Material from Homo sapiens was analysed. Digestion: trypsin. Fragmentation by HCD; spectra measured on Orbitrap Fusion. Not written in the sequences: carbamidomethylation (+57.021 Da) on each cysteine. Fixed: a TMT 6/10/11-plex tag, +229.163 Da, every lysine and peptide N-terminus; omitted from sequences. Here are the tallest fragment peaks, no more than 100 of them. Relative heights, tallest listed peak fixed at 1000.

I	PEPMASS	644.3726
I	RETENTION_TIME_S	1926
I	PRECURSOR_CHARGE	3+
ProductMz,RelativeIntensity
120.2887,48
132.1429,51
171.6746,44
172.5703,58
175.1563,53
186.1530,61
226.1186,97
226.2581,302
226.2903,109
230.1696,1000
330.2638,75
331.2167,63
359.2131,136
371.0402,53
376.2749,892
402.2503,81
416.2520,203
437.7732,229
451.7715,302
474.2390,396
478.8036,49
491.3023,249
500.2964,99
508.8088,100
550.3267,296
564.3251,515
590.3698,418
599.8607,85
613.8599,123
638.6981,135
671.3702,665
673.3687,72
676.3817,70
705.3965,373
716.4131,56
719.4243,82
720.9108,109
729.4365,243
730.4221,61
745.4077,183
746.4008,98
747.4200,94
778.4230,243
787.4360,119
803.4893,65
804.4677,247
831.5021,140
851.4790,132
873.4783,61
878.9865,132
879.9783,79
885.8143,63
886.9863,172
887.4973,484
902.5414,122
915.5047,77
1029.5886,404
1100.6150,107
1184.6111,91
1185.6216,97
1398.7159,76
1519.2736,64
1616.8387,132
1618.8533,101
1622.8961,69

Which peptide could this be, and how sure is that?
EDKAPQVDVDK
Certainty: very strong

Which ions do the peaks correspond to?
tag ion	230.17
y1	376.27
b8^2	671.37
b6^2	564.33
y3	590.37
y7	1029.59
b2	474.24
y4	705.40
b4^2	451.77
y2	491.30
y5	804.47
b10^2	778.42
y9^2	729.44
b3^2	416.25
b3	831.50
b1	359.21
parent-NH3^3	638.70
b7^2	613.86
b4	902.54
y5-NH3	787.44
b9^2	720.91
y8	1100.62
b5^2	500.30
int(PQ)	226.12
y6-NH3	915.50
a1	331.22